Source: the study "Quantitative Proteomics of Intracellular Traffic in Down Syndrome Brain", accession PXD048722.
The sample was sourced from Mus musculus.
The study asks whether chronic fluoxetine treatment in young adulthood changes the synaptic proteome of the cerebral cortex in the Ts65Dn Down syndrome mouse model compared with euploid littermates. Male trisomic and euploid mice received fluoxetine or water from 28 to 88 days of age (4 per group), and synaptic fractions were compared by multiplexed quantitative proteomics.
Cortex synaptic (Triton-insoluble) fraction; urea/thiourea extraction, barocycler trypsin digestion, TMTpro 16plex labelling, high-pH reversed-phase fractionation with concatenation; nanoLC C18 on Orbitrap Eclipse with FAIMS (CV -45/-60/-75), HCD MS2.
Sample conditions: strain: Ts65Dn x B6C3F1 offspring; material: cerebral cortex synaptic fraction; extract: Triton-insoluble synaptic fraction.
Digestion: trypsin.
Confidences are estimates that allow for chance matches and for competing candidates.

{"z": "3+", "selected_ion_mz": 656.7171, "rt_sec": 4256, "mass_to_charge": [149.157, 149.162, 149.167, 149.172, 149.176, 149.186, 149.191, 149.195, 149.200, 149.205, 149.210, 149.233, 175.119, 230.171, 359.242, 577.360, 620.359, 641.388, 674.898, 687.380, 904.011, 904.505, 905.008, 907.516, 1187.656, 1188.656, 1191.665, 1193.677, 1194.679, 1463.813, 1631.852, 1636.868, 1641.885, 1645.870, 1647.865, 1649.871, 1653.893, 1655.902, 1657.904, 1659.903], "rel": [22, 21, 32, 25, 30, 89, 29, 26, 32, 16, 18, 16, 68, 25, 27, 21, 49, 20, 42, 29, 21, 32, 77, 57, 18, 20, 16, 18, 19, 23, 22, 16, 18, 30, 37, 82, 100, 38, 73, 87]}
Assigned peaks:
ion	m/z
y(1) +R	175.119
y(3) +LA	359.242
y(6) +AQE	687.380
y(9) 2+ +TK(+304.21)Q	674.898
y(10) +D	1463.813
b(3) +(+304.21)-TVD	620.359
b(5) 2+ +TK(+304.21)	577.360
b(6) 2+ +Q	641.388
Peptide candidates:
#1 (+304.21)-TVDTK(+304.21)QAQELAR, probability 0.99
Modifications: a TMTpro tag on the N-terminus and a TMTpro tag on K5 | Explained intensity: 19% | Bond coverage: 6 of 11 | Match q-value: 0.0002 | Source protein: GTPase KRas (Kras, P32883) | Taxon: Mus musculus | Neutral mass: 1967.129 Da | Stretches of unproven order: T1-V2, T4-K5, A7-E9, L10-A11